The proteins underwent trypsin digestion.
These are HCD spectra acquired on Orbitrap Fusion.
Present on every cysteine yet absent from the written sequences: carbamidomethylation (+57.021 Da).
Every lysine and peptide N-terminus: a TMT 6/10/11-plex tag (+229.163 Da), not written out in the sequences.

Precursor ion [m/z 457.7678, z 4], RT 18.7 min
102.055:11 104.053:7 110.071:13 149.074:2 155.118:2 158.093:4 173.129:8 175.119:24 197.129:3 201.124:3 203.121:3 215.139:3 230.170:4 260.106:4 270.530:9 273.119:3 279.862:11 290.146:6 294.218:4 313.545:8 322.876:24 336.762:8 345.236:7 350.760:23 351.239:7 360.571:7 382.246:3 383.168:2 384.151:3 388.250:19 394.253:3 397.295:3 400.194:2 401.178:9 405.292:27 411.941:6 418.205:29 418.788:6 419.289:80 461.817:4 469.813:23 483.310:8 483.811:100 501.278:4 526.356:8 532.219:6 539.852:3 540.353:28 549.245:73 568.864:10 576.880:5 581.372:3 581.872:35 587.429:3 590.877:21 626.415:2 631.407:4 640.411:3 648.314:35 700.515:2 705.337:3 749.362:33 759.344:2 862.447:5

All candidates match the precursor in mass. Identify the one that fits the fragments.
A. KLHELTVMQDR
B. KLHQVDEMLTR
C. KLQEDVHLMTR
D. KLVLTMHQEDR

A fits best. Compare the matched b and y ions: 20 for A, 8 for B, 5 for C and 6 for D.

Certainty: 0.99
Ions assigned:
175.119: y1
290.146: y2
418.205: y3
549.245: y4
648.314: y5
749.362: y6
862.447: y7
587.429: b1
294.218: b1²⁺
700.515: b2
350.760: b2²⁺
419.289: b3²⁺
279.862: b3³⁺
483.811: b4²⁺
322.876: b4³⁺
540.353: b5²⁺
360.571: b5³⁺
590.877: b6²⁺
394.253: b6³⁺
640.411: b7²⁺
158.093: y1-NH3
273.119: y2-NH3
400.194: y3-H2O
401.178: y3-NH3
532.219: y4-NH3
581.872: b6-H2O²⁺
631.407: b7-H2O²⁺
173.129: internal TV-CO
197.129: internal LT-H2O
201.124: internal TV
215.139: internal LT
260.106: internal MQ
102.055: immonium E
104.053: immonium M
110.071: immonium H
230.170: tag ion